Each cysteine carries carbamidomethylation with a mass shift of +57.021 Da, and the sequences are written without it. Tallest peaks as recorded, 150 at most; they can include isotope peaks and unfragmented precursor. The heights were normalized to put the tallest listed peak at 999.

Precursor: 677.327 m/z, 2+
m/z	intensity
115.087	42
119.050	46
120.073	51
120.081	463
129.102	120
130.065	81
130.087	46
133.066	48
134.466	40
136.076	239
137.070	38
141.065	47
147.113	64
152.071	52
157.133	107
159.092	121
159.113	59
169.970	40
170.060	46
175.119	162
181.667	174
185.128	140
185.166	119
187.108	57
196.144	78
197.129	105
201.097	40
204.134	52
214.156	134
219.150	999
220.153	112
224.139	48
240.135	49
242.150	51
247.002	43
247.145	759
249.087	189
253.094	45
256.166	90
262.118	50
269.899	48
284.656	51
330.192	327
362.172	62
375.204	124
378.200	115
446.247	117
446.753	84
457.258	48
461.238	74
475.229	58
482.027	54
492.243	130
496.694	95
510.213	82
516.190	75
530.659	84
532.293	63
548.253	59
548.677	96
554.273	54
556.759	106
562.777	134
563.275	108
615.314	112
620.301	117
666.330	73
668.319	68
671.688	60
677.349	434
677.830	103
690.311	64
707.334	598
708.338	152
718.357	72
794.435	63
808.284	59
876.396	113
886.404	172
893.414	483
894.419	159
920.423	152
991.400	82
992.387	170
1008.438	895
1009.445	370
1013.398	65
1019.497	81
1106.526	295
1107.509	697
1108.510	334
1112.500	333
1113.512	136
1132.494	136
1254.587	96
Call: VFVDWSQNSGSK (very high)
PTMs: none | Matched intensity: 50% | Bond coverage: 9 of 11 | Protein's organism: Mycobacterium tuberculosis | Neutral mass: 1352.639 Da | Order not shown by the fragments: S9-S11
Peak assignments: 120.081 imm. F | 129.102 y1-H2O | 130.087 y1-NH3 | 147.113 y1 | 159.092 imm. W | 219.150 a2 | 220.153 a2 13C | 247.145 b2 | 362.172 internal-FVD | 378.200 y4 | 461.238 b4 | 492.243 y5 | 548.253 internal-FVDW | 620.301 y6 | 668.319 prec-H2O++ | 690.311 y7-NH3 | 707.334 y7 | 708.338 y7 13C | 893.414 y8 | 894.419 y8 13C | 1008.438 y9 | 1009.445 y9 13C | 1107.509 y10 | 1108.510 y10 13C | 1254.587 y11

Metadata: The specimen is from Mycobacterium tuberculosis H37Rv. The protein sample was treated with trypsin for digestion. The experiment used Orbitrap Eclipse as its mass spectrometer.